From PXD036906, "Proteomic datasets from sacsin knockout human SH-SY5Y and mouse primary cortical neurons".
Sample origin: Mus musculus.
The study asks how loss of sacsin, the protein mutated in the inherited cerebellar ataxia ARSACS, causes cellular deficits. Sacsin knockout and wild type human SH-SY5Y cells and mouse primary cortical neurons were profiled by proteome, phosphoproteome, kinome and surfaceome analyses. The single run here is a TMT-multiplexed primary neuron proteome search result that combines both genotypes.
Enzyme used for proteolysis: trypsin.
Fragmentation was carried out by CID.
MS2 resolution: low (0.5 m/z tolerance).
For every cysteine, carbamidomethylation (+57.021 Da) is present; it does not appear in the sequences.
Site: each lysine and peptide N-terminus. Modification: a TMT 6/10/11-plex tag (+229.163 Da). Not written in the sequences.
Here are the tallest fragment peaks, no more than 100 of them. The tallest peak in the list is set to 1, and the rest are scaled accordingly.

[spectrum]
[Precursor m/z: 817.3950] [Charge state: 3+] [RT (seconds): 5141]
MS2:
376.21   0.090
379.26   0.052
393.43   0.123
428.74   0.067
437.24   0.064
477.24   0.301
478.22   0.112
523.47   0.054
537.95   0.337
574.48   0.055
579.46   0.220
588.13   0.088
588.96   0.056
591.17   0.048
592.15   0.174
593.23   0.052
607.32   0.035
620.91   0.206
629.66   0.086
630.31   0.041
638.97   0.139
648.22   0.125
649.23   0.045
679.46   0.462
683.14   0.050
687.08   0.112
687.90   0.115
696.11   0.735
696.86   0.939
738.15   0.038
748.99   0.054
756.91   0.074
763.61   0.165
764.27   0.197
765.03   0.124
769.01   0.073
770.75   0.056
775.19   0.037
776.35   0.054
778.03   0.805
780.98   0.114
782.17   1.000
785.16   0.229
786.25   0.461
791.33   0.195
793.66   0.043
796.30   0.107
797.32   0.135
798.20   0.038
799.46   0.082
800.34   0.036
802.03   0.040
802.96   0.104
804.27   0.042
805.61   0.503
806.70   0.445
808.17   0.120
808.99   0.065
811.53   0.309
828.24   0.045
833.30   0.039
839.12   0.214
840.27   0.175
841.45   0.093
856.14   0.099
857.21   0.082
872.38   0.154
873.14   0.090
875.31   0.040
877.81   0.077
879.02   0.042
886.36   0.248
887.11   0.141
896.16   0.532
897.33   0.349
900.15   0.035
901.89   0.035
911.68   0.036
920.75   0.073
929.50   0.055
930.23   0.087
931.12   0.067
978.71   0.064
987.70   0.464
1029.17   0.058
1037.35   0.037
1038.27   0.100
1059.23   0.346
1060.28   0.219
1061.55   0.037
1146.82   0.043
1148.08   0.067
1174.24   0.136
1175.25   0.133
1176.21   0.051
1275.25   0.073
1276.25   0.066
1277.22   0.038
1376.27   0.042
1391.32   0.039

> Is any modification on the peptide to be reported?
Yes; dioxidation on W7.

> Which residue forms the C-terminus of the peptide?
Lysine, i.e. K.

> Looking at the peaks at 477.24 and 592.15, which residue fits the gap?
They sit 114.91 apart, and that matches aspartate (D) (residue mass 115.03).

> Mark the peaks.
y1 +K 376.21 | y2 +T 477.24 | y3 +D 592.15 | y5 +CS 839.12 | y6 +G 896.16 | y7 +Y 1059.23 | y8 +D 1174.24 | y9 +T 1275.25 | y10 +T 1376.27 | y12++ +AW[Dioxidation] 833.30 | y13++ +H 901.89 | y16++ +TIG 1037.35 | b3 +FTI 591.17 | b4 +G 648.22 | b5 +H 785.16 | b6 +A 856.14 | b9++ +W[Dioxidation]TT 638.97 | b10 +D 1391.32 | b10++ 696.11 | b11++ +Y 778.03 | b13++ +GC 886.36 | b15++ +SD 987.70 | b16++ +T 1038.27 | b10-H2O++ 687.08 | b8++ or y8++ 588.13 | y14++ or b14++ 930.23 | parent-H2O+++ 811.53 | y2 isotope 478.22 | y3 isotope 593.23 | b4 isotope 649.23 | y6 isotope 897.33 | y7 isotope 1060.28

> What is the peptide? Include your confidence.
- FTIGHAW[Dioxidation]TTDYGCSDTK | good, 90%

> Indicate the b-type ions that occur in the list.
b3, b4, b5, b6, b9, b10, b11, b13, b15 and b16.